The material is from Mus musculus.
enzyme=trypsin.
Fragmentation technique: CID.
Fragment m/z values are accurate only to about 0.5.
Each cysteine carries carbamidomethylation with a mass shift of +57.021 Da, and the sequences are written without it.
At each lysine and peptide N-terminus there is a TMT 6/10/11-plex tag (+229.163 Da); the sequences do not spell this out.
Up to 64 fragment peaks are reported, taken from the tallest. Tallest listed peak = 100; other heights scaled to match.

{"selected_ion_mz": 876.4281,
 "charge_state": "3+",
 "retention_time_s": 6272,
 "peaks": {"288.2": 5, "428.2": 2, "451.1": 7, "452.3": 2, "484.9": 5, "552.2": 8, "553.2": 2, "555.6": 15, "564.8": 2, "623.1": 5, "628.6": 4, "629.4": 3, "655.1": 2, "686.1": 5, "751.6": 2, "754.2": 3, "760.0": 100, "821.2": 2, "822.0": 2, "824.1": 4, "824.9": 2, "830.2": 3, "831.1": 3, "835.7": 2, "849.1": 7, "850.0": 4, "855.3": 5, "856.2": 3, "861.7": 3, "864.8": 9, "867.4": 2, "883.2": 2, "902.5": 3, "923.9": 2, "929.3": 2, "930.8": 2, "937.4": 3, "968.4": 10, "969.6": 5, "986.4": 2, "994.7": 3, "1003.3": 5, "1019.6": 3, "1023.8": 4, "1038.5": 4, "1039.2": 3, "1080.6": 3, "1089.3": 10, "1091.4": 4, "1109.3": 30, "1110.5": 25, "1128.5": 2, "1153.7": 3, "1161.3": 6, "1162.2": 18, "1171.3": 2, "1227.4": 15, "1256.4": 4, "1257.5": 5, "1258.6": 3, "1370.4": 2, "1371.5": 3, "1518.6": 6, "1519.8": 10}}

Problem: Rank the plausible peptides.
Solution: NTPIEALCENFPEEMATYLR
Confidence: 0.99

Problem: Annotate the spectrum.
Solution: y2 (288.2); y3 (451.1); y3 M+1 (452.3); y4 (552.2); y4 M+1 (553.2); y9^2 or b8-H2O^2 (555.6); y5 (623.1); y10^2 (628.6); b4 (655.1); y6 (754.2); b11^2 (760.0); y13-H2O^2 (821.2); y13^2 (830.2); b6 (855.3); b6 M+1 (856.2); y7 (883.2); b14^2 (937.4); b7 (968.4); b7 M+1 (969.6); b16^2 (1038.5); b17^2 (1089.3); y9-H2O (1091.4); y9 (1109.3); b8 (1128.5); b19^2 (1227.4); y10 (1256.4); b9 (1257.5); b9 M+1 (1258.6); y11 (1370.4); b10 (1371.5); b11 (1518.6)

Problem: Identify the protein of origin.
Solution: Casein kinase I isoform gamma-1 (Csnk1g1, Q8BTH8), residues 272 to 291.

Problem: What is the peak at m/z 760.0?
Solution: What appears at m/z 760.0 is b11^2, namely the first 11 residues (NTPIEALCENF), charge 2+.

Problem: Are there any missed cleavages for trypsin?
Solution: No site was missed.

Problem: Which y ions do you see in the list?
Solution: y2, y3, y4, y5, y6, y7, y9, y10, y11 and y13.